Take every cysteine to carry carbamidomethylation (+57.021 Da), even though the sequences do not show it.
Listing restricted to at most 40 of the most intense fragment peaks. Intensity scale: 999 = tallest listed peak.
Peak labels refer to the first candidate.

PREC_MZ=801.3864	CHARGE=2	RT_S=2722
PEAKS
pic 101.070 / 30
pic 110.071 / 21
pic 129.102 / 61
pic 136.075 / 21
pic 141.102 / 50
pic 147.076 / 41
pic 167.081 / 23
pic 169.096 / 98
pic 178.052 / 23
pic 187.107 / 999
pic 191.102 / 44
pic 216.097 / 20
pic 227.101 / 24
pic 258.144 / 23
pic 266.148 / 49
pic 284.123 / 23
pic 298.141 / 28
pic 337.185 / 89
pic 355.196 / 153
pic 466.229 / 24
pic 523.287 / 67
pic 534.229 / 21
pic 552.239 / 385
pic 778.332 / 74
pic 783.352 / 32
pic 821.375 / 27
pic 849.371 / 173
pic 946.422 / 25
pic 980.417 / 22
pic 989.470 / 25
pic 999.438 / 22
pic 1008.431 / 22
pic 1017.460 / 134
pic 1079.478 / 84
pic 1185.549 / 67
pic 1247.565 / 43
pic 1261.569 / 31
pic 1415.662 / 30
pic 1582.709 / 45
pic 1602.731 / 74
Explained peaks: 169.10 (y2-H2O); 187.11 (y2); 227.10 (int. PE); 258.14 (y3); 266.15 (int. PPA); 298.14 (int. PEA); 337.19 (y4-H2O); 355.20 (y4); 466.23 (int. PEAPA); 523.29 (y6); 1008.43 (b11); 1079.48 (b12); 1247.57 (b14); 1415.66 (b16)
Sequences that fit:
1. MVPPAGGGDPEAPAPAPA, probability 90%
Modified residues: none
Formula: C70H108N18O23S
Theoretical neutral mass: 1600.7555 Da
Precursor mass error: +1.7 ppm
Explained intensity: 53%
From protein: Putative adenosylhomocysteinase 3 (Ahcyl2, Q68FL4)
Protein's organism: Mus musculus
Residues whose order the peaks leave open: M1-E11, P13-A14, P17-A18

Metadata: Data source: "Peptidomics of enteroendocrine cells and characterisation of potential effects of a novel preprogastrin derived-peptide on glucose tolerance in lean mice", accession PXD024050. Organism of origin: Mus musculus. A protease was not used on the sample before the peptides were measured. Data were collected on Q Exactive.